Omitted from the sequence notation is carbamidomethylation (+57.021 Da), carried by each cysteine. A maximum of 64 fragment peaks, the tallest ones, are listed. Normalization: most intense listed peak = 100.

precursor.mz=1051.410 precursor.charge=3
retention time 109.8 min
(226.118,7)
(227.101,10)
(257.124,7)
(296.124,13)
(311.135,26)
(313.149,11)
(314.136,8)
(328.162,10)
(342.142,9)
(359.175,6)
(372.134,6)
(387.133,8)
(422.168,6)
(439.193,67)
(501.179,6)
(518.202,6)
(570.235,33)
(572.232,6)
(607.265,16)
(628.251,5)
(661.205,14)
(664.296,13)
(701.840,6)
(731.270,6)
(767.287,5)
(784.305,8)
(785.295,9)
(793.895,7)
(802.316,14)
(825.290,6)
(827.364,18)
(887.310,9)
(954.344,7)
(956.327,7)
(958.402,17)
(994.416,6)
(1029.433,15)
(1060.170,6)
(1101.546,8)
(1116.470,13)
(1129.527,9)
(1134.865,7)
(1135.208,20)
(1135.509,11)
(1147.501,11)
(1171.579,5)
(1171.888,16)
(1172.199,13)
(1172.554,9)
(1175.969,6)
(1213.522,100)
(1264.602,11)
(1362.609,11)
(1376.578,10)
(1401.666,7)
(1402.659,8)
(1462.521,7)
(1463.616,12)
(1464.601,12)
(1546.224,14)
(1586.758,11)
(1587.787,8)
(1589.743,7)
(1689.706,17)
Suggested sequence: GQSSPNCAPECNCPESYPSAMYCDELK picked at isotope +1, 75% or GQSSPNCAPECN(+0.98)CPESYPSAMYCDELK, 15%
Deamidation and a 13C precursor both add about 1 Da.
Measured neutral mass: 3151.208 Da (M+1 peak)
Fragment assignments, assuming the first:
internal PE 227.10
internal PES-H2O 296.12
internal PES 314.14
b4-H2O 342.14
internal PNC 372.13
internal PEC 387.13
b5-H2O 439.19
internal PECN 501.18
y10++ 607.27
internal PECNC 661.21
y5 664.30
b7 731.27
b8-H2O 784.31
b8-NH3 785.30
b8 802.32
y6 827.36
y7 958.40
y8 1029.43
y9 1116.47
y10 1213.52
y11 1376.58
b13 1462.52
y12 1463.62
y14 1689.71

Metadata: Derived from Homo sapiens. Sample conditions: material: saphenous vein tissue; clinical group: varicose vein; extract: 4 M guanidine hydrochloride extract. Spectra were acquired by HCD fragmentation.